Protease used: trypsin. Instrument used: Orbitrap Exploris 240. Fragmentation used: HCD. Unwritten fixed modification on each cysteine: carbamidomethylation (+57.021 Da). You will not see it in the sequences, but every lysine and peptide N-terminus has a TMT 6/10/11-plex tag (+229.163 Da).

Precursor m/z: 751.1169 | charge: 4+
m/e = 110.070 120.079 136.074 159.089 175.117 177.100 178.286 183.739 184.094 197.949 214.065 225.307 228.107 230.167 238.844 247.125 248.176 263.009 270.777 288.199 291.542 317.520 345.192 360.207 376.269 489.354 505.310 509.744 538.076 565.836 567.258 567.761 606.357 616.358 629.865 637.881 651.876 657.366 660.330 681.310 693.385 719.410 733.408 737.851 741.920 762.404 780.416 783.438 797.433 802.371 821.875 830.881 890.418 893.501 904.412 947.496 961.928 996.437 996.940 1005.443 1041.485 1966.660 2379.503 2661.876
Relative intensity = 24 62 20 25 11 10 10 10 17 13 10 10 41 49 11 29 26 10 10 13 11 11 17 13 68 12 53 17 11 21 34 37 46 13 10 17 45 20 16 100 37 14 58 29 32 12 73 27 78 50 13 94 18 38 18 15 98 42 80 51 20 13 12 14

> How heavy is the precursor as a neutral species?
Result 3000.438 Da; calc: (m/z − 1.00728) × 4.

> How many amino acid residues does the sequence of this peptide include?
The peptide has 23 residues.

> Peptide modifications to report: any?
Yep: deamidation on N7.

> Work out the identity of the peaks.
120.079 = imm(F); 230.167 = whole tag; 345.192 = b1; 376.269 = y1; 505.310 = y2; 509.744 = b7^2+; 567.258 = b8^2+; 567.761 = b8^2+ 13C; 606.357 = y3; 660.330 = b4; 681.310 = b10^2+; 693.385 = y4; 737.851 = b11^2+; 762.404 = y5-H2O; 780.416 = y5; 802.371 = b12^2+; 821.875 = b13-H2O^2+; 830.881 = b13^2+; 893.501 = y6; 904.412 = b14^2+; 961.928 = b15^2+; 996.437 = b16-H2O^2+; 996.940 = b16-H2O^2+ 13C; 1005.443 = b16^2+; 1041.485 = y17-NH3^2+

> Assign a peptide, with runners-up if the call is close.
DLSDRSN[+0.9840]DIDLEGFDSVISSTEK (0.95)